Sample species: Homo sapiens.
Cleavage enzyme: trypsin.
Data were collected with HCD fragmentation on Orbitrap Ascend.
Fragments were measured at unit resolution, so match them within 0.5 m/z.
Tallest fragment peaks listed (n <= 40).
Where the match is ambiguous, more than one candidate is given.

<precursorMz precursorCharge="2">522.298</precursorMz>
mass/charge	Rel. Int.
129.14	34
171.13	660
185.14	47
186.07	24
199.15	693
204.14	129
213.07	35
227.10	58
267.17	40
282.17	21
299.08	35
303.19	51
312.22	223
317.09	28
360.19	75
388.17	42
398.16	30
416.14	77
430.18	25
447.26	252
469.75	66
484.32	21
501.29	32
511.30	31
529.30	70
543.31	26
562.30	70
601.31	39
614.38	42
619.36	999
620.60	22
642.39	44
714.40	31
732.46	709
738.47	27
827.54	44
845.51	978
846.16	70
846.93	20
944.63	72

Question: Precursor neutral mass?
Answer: Taking the proton mass 1.00728 off the m/z and then multiplying by 2 gives 1042.581 Da.

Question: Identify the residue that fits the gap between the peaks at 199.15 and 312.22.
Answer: Taking the difference yields 113.07, in agreement with leucine or isoleucine (L/I), residue mass 113.08.

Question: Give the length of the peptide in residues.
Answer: The peptide is 9 residues long.

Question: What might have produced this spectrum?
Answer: VVILGDNWK, 0.99

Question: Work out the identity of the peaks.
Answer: 447.26 (y3), 562.30 (y4), 619.36 (y5), 732.46 (y6), 845.51 (y7), 944.63 (y8), 199.15 (b2), 312.22 (b3), 129.14 (y1-H2O), 430.18 (y3-NH3), 601.31 (y5-H2O), 714.40 (y6-H2O), 827.54 (y7-H2O), 171.13 (a2)

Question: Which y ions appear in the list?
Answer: y3, y4, y5, y6, y7 and y8.

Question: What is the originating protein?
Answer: SEC14-like protein 6 (SEC14L6, B5MCN3), residues 217 to 225.

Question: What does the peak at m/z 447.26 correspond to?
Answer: What appears at m/z 447.26 is y3, namely the last 3 residues (NWK), charge 1+.